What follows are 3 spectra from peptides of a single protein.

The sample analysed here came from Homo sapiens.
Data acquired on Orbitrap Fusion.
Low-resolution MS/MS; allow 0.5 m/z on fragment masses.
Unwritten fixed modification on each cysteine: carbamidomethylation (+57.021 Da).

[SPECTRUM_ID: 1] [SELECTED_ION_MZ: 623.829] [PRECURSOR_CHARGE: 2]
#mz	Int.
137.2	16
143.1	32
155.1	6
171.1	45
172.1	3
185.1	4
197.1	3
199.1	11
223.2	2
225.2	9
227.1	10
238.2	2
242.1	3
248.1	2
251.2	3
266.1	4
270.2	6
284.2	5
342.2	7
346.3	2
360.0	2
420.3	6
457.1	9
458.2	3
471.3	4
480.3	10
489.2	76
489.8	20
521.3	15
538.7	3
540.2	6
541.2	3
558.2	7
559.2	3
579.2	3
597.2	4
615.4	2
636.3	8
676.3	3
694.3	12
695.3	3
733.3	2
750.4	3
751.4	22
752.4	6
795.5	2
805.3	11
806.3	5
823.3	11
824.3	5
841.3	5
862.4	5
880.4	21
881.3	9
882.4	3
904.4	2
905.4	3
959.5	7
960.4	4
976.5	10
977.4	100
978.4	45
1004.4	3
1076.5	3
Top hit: GLVPEDDTK(+8)EK(+8)
Confidence in the match: 99%
Marked peaks: 155.1 -> y1 +K(+8), 284.2 -> y2 +E, 420.3 -> y3 +K(+8), 521.3 -> y4 +T, 636.3 -> y5 +D, 751.4 -> y6 +D, 880.4 -> y7 +E, 977.4 -> y8 +P, 489.2 -> y8++, 1076.5 -> y9 +V, 171.1 -> b2 +GL, 270.2 -> b3 +V, 137.2 -> y1-H2O, 266.1 -> y2-H2O, 733.3 -> y6-H2O, 862.4 -> y7-H2O, 959.5 -> y8-H2O, 480.3 -> y8-H2O++, 143.1 -> a2, 242.1 -> a3, 752.4 -> y6 isotope, 881.3 -> y7 isotope, 978.4 -> y8 isotope

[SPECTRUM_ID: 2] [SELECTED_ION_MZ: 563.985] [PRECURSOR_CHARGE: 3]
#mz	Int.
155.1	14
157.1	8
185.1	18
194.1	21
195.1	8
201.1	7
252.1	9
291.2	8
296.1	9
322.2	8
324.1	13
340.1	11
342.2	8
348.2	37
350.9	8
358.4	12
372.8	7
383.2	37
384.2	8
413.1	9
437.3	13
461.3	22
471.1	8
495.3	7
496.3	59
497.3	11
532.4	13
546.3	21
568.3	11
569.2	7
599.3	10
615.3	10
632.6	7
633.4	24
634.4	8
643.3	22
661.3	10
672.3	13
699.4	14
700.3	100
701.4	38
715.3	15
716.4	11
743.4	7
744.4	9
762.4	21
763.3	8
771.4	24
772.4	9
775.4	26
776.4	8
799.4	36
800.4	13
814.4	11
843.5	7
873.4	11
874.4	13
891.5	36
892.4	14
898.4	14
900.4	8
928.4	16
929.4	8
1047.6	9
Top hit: R(+10)TDIFGVEETAIGK(+8)K(+8)
Confidence in the match: 99%
Marked peaks: 155.1 -> y1 +K(+8), 291.2 -> y2 +K(+8), 348.2 -> y3 +G, 461.3 -> y4 +I, 532.4 -> y5 +A, 633.4 -> y6 +T, 891.5 -> y8 +EE, 1047.6 -> y10 +GV, 383.2 -> b3 +R(+10)TD, 496.3 -> b4 +I, 643.3 -> b5 +F, 322.2 -> b5++, 350.9 -> b6++ +G, 799.4 -> b7 +V, 928.4 -> b8 +E, 744.4 -> y7-H2O, 372.8 -> y7-H2O++, 873.4 -> y8-H2O, 874.4 -> y8-NH3, 672.3 -> a6 or b12++, 700.3 -> b6 or b13++, 762.4 -> y7 or y14++, 384.2 -> b3 isotope, 497.3 -> b4 isotope, 634.4 -> y6 isotope, 800.4 -> b7 isotope, 892.4 -> y8 isotope, 929.4 -> b8 isotope

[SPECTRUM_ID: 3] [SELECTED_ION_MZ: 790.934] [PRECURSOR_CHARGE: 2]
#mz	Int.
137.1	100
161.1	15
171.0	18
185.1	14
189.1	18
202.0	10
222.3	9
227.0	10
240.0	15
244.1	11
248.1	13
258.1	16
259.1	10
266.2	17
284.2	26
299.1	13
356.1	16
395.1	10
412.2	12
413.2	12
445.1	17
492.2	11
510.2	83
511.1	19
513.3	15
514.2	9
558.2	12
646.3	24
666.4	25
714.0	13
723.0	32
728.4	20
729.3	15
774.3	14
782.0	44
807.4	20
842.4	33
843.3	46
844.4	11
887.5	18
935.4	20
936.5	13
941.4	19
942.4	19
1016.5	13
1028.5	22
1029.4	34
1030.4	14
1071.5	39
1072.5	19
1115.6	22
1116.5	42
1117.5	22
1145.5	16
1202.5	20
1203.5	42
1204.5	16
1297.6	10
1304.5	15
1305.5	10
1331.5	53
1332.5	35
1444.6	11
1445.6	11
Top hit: K(+8)IGEEEIQK(+8)PEEK(+8)
Confidence in the match: 99%
Marked peaks: 284.2 -> y2 +EK(+8), 413.2 -> y3 +E, 510.2 -> y4 +P, 646.3 -> y5 +K(+8), 774.3 -> y6 +Q, 887.5 -> y7 +I, 1016.5 -> y8 +E, 1145.5 -> y9 +E, 1331.5 -> y11 +GE, 666.4 -> y11++, 1444.6 -> y12 +I, 723.0 -> y12++, 807.4 -> b7, 935.4 -> b8 +Q, 1071.5 -> b9 +K(+8), 1297.6 -> b11 +PE, 137.1 -> y1-H2O, 266.2 -> y2-H2O, 395.1 -> y3-H2O, 492.2 -> y4-H2O, 222.3 -> a2, 714.0 -> b12++ or y12-H2O++, 782.0 -> parent-H2O++, 511.1 -> y4 isotope, 936.5 -> b8 isotope, 1072.5 -> b9 isotope, 1332.5 -> y11 isotope, 1445.6 -> y12 isotope

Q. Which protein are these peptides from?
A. Splicing factor 3A subunit 1 (SF3A1, Q15459).

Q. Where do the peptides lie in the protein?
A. RTDIFGVEETAIGKK (473-487), KIGEEEIQKPEEK (487-499), GLVPEDDTKEK (534-544).

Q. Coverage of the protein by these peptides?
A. Sequence coverage is 5% (38 of 793 residues).